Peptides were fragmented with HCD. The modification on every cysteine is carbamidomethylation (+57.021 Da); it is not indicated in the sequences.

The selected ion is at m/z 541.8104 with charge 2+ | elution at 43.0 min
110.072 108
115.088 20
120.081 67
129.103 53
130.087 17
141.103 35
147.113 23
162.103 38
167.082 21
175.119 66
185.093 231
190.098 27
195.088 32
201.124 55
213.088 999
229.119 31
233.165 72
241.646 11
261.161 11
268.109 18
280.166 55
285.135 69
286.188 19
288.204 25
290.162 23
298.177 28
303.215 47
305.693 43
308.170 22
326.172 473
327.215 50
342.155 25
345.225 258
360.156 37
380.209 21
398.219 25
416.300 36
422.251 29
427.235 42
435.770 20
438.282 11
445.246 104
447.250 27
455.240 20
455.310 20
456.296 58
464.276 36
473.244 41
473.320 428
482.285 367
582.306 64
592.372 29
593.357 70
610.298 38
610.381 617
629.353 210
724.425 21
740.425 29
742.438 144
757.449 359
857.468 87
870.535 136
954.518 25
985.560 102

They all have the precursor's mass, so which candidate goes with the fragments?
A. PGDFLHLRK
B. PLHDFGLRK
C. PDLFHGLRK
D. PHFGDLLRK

Answer: C
A count of matched b and y ions gives 4 for A, 6 for B, 14 for C and 4 for D.

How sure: secure
Peak assignments: 147.113 is y1; 303.215 is y2; 416.300 is y3; 473.320 is y4; 610.381 is y5; 305.693 is y5²⁺; 757.449 is y6; 870.535 is y7; 435.770 is y7²⁺; 985.560 is y8; 213.088 is b2; 326.172 is b3; 473.244 is b4; 610.298 is b5; 129.103 is y1-H2O; 130.087 is y1-NH3; 286.188 is y2-NH3; 455.310 is y4-H2O; 456.296 is y4-NH3; 593.357 is y5-NH3; 740.425 is y6-NH3; 185.093 is a2; 298.177 is a3; 445.246 is a4; 582.306 is a5; 195.088 is int HG; 201.124 is int DL-CO; 229.119 is int DL; 233.165 is int LF-CO; 261.161 is int LF; 285.135 is int FH; 308.170 is int HGL; 327.215 is int GLR; 342.155 is int FHG; 398.219 is int LFH; 455.240 is int LFHG; 464.276 is int HGLR; 110.072 is immonium H; 120.081 is immonium F